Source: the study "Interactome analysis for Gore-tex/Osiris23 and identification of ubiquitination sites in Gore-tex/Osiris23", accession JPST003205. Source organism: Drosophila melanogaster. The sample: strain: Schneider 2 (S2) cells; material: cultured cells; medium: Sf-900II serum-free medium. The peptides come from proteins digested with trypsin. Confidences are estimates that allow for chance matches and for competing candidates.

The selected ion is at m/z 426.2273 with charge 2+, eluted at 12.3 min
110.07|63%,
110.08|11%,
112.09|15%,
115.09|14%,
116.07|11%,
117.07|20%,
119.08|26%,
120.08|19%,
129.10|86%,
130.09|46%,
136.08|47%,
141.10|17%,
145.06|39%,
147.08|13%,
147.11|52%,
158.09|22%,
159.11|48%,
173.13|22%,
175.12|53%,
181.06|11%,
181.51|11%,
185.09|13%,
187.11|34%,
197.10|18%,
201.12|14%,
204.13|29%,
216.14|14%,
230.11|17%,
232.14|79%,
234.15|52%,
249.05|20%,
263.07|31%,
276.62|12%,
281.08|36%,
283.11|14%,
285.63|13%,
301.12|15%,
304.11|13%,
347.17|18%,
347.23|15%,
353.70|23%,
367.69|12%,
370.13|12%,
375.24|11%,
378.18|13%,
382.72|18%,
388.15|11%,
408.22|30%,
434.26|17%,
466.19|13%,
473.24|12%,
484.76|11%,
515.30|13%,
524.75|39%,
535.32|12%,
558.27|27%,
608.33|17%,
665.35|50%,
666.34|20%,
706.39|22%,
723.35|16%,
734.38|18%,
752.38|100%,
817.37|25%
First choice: VSGSSSISK (0.99)
Mods: none
Molecular formula: C34H62N10O15
Intensity explained: 33%
Backbone bonds with an ion: 7 of 8
Organism: Drosophila melanogaster
Order taken from the database: none
Ions assigned:
110.07|63% <n/a>,
110.08|11% <n/a>,
112.09|15% <n/a>,
115.09|14% <n/a>,
116.07|11% <n/a>,
117.07|20% <n/a>,
119.08|26% <n/a>,
120.08|19% <n/a>,
129.10|86% <y1-H2O>,
130.09|46% <y1-NH3>,
136.08|47% <n/a>,
141.10|17% <n/a>,
145.06|39% <n/a>,
147.08|13% <n/a>,
147.11|52% <y1>,
158.09|22% <n/a>,
159.11|48% <a2>,
173.13|22% <n/a>,
175.12|53% <n/a>,
181.06|11% <n/a>,
181.51|11% <n/a>,
185.09|13% <n/a>,
187.11|34% <b2>,
197.10|18% <n/a>,
201.12|14% <n/a>,
204.13|29% <n/a>,
216.14|14% <a3>,
230.11|17% <n/a>,
232.14|79% <n/a>,
234.15|52% <y2>,
249.05|20% <n/a>,
263.07|31% <n/a>,
276.62|12% <n/a>,
281.08|36% <n/a>,
283.11|14% <n/a>,
285.63|13% <n/a>,
301.12|15% <n/a>,
304.11|13% <n/a>,
347.17|18% <n/a>,
347.23|15% <y3>,
353.70|23% <n/a>,
367.69|12% <y8-H2O^2>,
370.13|12% <n/a>,
375.24|11% <n/a>,
378.18|13% <n/a>,
382.72|18% <n/a>,
388.15|11% <n/a>,
408.22|30% <n/a>,
434.26|17% <y4>,
466.19|13% <n/a>,
473.24|12% <n/a>,
484.76|11% <n/a>,
515.30|13% <n/a>,
524.75|39% <n/a>,
535.32|12% <n/a>,
558.27|27% <n/a>,
608.33|17% <y6>,
665.35|50% <y7>,
666.34|20% <n/a>,
706.39|22% <n/a>,
723.35|16% <n/a>,
734.38|18% <n/a>,
752.38|100% <y8>,
817.37|25% <n/a>